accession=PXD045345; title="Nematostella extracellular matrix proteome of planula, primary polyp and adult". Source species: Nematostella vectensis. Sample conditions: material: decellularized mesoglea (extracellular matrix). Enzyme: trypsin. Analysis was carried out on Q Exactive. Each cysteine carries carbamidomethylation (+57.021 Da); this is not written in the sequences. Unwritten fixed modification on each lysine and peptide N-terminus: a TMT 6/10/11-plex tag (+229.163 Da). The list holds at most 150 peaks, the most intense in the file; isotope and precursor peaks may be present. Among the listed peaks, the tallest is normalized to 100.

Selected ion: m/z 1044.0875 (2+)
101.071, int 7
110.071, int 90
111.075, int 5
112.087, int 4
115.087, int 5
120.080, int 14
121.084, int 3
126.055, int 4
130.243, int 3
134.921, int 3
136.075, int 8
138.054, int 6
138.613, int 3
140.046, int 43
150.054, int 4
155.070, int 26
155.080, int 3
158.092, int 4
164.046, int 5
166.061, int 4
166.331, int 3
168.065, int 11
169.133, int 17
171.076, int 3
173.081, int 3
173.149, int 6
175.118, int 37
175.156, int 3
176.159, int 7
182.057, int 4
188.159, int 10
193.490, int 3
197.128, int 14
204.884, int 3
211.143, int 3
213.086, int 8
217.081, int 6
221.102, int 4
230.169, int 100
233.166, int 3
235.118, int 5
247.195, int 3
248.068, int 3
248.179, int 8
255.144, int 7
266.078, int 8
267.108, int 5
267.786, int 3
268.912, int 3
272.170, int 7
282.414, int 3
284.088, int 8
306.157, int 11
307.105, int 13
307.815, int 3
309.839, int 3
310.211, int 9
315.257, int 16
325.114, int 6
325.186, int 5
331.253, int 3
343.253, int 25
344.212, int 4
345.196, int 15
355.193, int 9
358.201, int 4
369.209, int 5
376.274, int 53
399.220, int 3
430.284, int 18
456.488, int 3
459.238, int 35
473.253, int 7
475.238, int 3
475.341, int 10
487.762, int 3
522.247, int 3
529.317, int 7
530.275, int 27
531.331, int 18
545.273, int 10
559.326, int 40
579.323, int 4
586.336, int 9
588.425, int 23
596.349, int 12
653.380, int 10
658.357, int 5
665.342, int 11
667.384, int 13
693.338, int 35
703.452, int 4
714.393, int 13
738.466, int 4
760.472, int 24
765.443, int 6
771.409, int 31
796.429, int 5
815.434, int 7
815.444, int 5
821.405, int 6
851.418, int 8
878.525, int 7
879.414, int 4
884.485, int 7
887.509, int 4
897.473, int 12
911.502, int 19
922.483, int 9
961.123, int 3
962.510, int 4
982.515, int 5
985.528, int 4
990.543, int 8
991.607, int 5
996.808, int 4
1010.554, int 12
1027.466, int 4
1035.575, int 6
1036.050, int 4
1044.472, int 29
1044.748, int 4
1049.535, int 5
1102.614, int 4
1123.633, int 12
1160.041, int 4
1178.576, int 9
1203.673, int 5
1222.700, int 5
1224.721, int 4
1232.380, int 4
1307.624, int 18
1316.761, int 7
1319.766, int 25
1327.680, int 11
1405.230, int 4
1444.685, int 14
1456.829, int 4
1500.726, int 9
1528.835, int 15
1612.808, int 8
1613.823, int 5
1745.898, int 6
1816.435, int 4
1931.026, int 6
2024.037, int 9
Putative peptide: LSEPDITLNDGDLVK (prob. 99%)
Calculated monoisotopic mass: 2086.1563 Da | Mass error: +2.0 ppm | Share of listed intensity explained: 29% | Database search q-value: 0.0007 | Precursor neutral mass: 2086.160 Da | Termini: one end was not made by the enzyme | Order taken from the database: P4-D5, L8-D10
Annotated peaks:
230.169  tag ion
376.274  y1
559.326  b3
771.409  b5
343.253  b1
760.472  y5
588.425  y3
531.331  a3
430.284  b2
315.257  a1
1528.835  y12
1327.680  b10
475.341  y2
1612.808  b13
884.485  b6
1316.761  y10
1035.575  prec-17^2
1613.823  b13 isotope
1203.673  y9
1102.614  y8
985.528  b7
703.452  y4